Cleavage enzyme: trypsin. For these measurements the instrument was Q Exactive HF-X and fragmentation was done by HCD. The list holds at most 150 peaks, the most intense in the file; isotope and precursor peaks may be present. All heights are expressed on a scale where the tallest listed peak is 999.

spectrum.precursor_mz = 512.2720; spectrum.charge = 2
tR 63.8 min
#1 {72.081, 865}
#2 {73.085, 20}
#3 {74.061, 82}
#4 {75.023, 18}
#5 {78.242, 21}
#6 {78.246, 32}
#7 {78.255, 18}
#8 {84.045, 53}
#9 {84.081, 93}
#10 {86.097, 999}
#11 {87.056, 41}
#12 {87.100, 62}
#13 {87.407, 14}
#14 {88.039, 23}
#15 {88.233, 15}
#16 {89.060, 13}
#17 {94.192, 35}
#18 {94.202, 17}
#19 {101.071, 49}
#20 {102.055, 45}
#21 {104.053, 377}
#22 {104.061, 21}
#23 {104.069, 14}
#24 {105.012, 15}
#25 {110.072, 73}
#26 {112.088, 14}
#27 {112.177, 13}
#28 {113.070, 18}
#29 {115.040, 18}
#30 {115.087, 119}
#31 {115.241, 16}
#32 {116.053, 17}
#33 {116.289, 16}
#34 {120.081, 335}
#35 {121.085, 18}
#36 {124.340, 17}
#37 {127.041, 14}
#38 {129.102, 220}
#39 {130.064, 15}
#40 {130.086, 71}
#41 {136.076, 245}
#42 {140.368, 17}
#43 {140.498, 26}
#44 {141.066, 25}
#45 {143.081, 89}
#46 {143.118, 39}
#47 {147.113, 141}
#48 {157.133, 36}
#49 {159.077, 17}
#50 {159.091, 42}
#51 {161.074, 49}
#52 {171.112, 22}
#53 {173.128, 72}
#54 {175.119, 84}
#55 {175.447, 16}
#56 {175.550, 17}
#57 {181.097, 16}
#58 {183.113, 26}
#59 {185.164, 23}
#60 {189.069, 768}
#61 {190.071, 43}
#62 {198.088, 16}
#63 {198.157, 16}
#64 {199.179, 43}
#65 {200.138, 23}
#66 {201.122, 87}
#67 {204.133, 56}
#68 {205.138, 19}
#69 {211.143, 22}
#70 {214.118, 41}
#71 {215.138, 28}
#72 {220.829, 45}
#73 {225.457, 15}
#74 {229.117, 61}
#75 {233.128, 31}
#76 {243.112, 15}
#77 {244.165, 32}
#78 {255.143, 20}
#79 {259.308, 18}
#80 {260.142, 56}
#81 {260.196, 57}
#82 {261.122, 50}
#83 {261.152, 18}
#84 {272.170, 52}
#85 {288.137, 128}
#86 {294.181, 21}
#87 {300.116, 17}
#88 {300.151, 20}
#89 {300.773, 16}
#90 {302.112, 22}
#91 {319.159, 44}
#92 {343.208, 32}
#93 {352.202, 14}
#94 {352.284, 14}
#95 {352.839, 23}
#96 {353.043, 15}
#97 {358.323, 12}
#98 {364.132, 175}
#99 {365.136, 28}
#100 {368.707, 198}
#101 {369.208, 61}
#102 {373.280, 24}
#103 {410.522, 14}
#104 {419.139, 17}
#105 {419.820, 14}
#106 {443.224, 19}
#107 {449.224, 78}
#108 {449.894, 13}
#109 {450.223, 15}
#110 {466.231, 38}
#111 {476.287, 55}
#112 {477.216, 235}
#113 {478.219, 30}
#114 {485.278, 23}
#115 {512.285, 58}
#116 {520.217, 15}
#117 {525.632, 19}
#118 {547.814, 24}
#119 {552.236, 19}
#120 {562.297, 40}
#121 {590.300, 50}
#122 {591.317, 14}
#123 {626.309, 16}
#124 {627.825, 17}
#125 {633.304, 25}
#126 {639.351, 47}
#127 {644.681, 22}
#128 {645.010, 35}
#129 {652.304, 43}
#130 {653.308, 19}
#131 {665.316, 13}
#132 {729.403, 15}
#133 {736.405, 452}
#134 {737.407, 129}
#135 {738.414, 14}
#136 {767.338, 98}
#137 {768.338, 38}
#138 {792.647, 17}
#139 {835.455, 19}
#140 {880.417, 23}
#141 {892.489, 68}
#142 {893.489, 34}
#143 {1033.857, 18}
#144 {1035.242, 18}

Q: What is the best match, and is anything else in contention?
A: MGVPYCIIK, probability 0.99

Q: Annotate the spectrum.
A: [(72.08, "imm(V)"), (73.09, "imm(V) iso1"), (84.08, "imm(K-17)"), (86.10, "imm(L/I)"), (87.10, "imm(L/I) iso1"), (104.05, "imm(M)"), (129.10, "y1-18"), (130.09, "y1-17"), (136.08, "imm(Y)"), (147.11, "y1"), (161.07, "a2"), (189.07, "b2"), (190.07, "b2 iso1"), (233.13, "int. PY-28"), (260.14, "a3"), (260.20, "y2"), (261.12, "int. PY"), (288.14, "b3"), (364.13, "int. PYC"), (365.14, "int. PYC iso1"), (368.71, "y6^2"), (369.21, "y6^2 iso1"), (373.28, "y3"), (476.29, "y4"), (477.22, "int. PYCI"), (478.22, "int. PYCI iso1"), (590.30, "int. PYCII"), (639.35, "y5"), (736.41, "y6"), (737.41, "y6 iso1"), (738.41, "y6 iso2"), (892.49, "y8"), (893.49, "y8 iso1")]